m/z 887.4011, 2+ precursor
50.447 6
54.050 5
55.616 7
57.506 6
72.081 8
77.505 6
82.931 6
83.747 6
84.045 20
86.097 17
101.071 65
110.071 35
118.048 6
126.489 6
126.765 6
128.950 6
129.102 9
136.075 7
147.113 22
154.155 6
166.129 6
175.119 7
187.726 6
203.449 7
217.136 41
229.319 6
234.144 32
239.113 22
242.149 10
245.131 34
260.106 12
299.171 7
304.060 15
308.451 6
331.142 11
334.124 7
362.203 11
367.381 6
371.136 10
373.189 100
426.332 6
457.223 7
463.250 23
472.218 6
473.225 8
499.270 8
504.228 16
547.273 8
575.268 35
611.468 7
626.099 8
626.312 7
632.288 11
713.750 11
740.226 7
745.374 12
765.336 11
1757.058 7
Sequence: MLQMAGIQDC(+57.02)YTQSK (near certain, 99%)
Modifications: carbamidomethylation on C10
Formula: C73H120N20O25S3
Calculated monoisotopic mass: 1772.7896 Da
Error: -1.1 ppm
Matched intensity: 64%
Bonds covered: 11 of 14
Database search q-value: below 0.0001
Measured neutral mass: 1772.788 Da
Ions assigned:
84.05: imm. Q-NH3
86.10: imm. L/I
101.07: imm. Q
129.10: y1-H2O
136.08: imm. Y
147.11: y1
217.14: a2
234.14: y2
242.15: internal LQ
245.13: b2
260.11: internal QM
299.17: internal GIQ
331.14: internal QMA
362.20: y3
373.19: b3
463.25: y4
504.23: b4
547.27: a5
575.27: b5
626.31: y5
632.29: b6
745.37: b7
765.34: y13^2+

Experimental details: Sampled organism(s): Cryptococcus neoformans VNI. Sample conditions: strain: clinical isolate 2807 (VNI); material: cytoplasmic protein extract of yeast cells; medium: minimal medium. Digestion enzyme: trypsin. Instrument of acquisition: Q Exactive HF.